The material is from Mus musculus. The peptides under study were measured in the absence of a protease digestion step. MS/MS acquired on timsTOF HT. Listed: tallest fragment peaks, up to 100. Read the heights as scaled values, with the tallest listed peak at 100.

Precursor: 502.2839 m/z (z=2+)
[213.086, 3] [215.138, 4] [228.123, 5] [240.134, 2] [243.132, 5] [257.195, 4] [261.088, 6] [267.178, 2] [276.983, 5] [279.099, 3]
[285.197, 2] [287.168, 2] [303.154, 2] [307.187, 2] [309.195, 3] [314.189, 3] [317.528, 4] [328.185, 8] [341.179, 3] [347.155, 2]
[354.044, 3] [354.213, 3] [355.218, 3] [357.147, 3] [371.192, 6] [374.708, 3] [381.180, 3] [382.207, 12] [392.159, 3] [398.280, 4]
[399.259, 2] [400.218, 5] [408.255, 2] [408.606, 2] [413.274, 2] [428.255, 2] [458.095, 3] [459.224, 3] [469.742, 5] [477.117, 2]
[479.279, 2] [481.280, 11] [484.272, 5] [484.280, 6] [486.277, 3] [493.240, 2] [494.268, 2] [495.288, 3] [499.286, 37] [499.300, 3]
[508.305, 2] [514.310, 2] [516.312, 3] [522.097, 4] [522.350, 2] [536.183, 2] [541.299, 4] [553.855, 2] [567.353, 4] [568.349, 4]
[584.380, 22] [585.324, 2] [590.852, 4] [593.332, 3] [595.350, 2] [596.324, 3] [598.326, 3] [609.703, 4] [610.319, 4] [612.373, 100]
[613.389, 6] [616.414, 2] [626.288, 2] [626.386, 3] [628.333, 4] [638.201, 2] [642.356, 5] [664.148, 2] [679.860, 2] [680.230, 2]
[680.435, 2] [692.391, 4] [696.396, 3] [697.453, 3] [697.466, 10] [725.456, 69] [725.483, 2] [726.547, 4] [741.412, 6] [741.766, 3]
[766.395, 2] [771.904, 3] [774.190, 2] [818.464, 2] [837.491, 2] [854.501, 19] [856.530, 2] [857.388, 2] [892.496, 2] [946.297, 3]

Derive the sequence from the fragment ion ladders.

The precursor ion at m/z 502.2839 carries charge 2+, so its neutral mass is 1002.553 Da.

b series from the N-terminal end, starting value H+ (1.007):
b ion 285.197: +284.190 = a gap consistent with K + R
b ion 400.218: +115.021 = D
b ion 499.286: +99.068 = V
b ion 612.373: +113.087 = L/I
b ion 725.456: +113.083 = L/I
b ion 854.501: +129.045 = E
The last b ion falls 131.05 short of MH+ minus water, which corresponds to M

The steps fix [284.190]DVLLEM, where a mass stands for residues that they leave open. L stands for leucine or isoleucine, which have the same mass.

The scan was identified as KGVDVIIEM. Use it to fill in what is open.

Gap 284.190 -> KGV (284.185)
Whole peptide: calculated 1002.542 Da, measured 1002.553.

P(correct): 90%
Assignments:
internal-IE-CO	215.138
internal-IE	243.132
a3	257.195
y2-H2O	261.088
b3-H2O	267.178
y2	279.099
b3	285.197
internal-DVI	328.185
internal-GVDV	371.192
b4-H2O	382.207
b4	400.218
b5-H2O	481.280
b5	499.286
a6	584.380
b6-NH3	595.350
b6	612.373
a7	697.466
b7	725.456
b8	854.501